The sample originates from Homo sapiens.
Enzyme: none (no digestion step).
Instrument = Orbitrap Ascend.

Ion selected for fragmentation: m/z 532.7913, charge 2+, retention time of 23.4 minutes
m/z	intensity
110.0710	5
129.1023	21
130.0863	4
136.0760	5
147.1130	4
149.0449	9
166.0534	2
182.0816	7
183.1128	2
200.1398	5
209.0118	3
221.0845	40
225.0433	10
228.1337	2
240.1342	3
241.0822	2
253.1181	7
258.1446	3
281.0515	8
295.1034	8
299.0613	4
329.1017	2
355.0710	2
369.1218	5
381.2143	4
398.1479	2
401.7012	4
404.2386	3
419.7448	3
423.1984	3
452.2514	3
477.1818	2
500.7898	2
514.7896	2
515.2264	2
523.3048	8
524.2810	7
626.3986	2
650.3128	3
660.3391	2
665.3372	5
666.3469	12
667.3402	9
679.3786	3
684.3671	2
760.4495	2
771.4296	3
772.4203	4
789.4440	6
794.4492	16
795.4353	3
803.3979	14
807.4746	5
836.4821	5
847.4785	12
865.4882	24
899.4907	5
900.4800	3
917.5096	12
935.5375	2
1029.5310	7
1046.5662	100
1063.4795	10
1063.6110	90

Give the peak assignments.
imm. Y 136.0760, y1 182.0816, b2-NH3 241.0822, y2 253.1181, y3 381.2143, y7(2+) 404.2386, y4 452.2514, parent-NH3(2+) 524.2810, b6-NH3 667.3402, y6 679.3786, b6 684.3671, b7-H2O 794.4492, b7-NH3 795.4353, y7 807.4746, b8-H2O 865.4882

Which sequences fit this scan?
{"QEKNLAKAY": "99%"}